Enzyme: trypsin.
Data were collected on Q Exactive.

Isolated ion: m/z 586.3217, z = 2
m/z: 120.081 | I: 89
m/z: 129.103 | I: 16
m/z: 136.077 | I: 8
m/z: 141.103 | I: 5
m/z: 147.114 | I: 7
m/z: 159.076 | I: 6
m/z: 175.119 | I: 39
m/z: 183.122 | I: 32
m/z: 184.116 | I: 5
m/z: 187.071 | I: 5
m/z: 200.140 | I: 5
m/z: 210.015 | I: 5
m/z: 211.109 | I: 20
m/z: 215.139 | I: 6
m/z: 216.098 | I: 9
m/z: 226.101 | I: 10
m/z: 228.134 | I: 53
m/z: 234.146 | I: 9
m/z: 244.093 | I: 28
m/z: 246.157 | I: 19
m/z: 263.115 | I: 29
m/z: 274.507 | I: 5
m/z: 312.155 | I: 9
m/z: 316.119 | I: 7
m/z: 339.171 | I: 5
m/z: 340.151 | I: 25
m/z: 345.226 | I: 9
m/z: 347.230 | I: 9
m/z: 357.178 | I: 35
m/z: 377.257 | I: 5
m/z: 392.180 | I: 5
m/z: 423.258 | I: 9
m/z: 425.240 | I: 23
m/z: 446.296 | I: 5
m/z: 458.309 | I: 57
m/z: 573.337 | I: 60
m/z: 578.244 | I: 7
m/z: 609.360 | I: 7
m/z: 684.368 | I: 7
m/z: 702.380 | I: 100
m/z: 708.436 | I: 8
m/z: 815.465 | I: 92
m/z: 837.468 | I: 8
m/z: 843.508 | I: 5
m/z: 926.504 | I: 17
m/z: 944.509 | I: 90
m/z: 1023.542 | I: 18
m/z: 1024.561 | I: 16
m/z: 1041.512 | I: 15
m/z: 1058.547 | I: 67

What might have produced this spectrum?
- INELEDLVAR [secure]

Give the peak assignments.
y1 = 175.12 | a2 = 200.14 | b2-NH3 = 211.11 | int. NE-CO = 216.10 | b2 = 228.13 | int. NE = 244.09 | y2 = 246.16 | b3-H2O = 339.17 | b3-NH3 = 340.15 | y3 = 345.23 | b3 = 357.18 | y4 = 458.31 | y5 = 573.34 | y6-H2O = 684.37 | y6 = 702.38 | y7 = 815.47 | y8-H2O = 926.50 | y8 = 944.51 | y9-NH3 = 1041.51 | y9 = 1058.55

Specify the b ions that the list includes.
b2 and b3.

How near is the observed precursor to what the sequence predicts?
Error in ppm: +3.7 (calculated m/z 586.3195).

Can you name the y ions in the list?
y1, y2, y3, y4, y5, y6, y7, y8 and y9.